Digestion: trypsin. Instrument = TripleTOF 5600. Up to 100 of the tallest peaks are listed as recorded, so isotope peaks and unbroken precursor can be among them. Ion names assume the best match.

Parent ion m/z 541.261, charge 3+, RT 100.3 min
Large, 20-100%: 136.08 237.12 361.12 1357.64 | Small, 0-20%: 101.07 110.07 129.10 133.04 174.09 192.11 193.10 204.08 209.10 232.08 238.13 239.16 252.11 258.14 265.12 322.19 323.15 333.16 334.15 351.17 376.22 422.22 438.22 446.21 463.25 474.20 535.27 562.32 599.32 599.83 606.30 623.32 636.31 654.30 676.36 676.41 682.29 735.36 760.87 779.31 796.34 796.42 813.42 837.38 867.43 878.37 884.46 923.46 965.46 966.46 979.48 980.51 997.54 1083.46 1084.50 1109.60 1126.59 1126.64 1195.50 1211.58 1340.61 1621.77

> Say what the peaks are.
376.22: y3 +TQK | 463.25: y4 +S | 562.32: y5 +V | 676.36: y6 +N | 813.42: y7 +H | 884.46: y8 +A | 997.54: y9 +I | 1126.59: y10 +E | 599.32: y11^2 +A | 1357.64: y12 +C[Carbamidomethyl] | 760.87: y13^2 +Y | 265.12: b2 +TY | 258.14: y2-NH3 | 867.43: y8-NH3 | 980.51: y9-NH3 | 1340.61: y12-NH3 | 237.12: a2 | 1621.77: parent | 204.08: int C[Carbamidomethyl]A-CO | 209.10: int AH | 232.08: int C[Carbamidomethyl]A | 252.11: int HN | 322.19: int IAH | 323.15: int AHN | 361.12: int C[Carbamidomethyl]AE | 474.20: int C[Carbamidomethyl]AEI | 101.07: imm. Q | 110.07: imm. H | 133.04: imm. C(cam) | 136.08: imm. Y | 238.13: a2 iso1

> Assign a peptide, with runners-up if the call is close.
TYC[Carbamidomethyl]AEIAHNVSTQK
Certainty: high
Competing matches: nothing close

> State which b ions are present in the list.
b2.

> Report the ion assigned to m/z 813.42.
You are looking at y7 at m/z 813.42, which corresponds to the last 7 residues (HNVSTQK), charge 1+.

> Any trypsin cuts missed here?
No missed cleavages.

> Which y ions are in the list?
y3, y4, y5, y6, y7, y8, y9, y10, y11, y12 and y13.